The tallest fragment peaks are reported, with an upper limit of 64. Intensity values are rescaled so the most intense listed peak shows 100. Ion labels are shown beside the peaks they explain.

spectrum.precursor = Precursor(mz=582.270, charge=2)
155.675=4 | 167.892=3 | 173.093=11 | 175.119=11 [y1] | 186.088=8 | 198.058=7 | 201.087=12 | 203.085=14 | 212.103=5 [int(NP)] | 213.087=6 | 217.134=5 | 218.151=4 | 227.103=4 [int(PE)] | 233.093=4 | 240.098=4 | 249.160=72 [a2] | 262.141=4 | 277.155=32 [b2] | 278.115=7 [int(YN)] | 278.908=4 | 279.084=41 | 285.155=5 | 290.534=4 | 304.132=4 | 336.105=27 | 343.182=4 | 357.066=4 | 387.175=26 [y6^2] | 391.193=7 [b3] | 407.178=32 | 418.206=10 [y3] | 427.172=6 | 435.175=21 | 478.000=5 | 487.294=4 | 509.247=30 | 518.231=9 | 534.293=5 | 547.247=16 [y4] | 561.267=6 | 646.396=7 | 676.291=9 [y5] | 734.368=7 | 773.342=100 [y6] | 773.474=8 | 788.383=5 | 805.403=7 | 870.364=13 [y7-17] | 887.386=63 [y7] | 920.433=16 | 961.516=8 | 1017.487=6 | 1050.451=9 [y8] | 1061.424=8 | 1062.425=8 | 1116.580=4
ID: LYNPEENER (prob. 99%)
Theoretical neutral mass: 1162.5255 Da
Cleavages seen: 7 of 8
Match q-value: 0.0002
Protein's organism: Aquifex aeolicus

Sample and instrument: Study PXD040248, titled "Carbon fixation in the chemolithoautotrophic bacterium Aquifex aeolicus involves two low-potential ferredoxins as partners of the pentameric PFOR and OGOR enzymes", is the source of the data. The sample was prepared from Aquifex aeolicus. The sample: strain: VF5; material: cells; medium: SME mineral medium with thiosulfate under H2/CO2; time: late exponential phase; extract: total protein extract (5% SDS), S-Trap digestion. Proteins were cut into peptides with trypsin. Instrument: Q Exactive, HCD.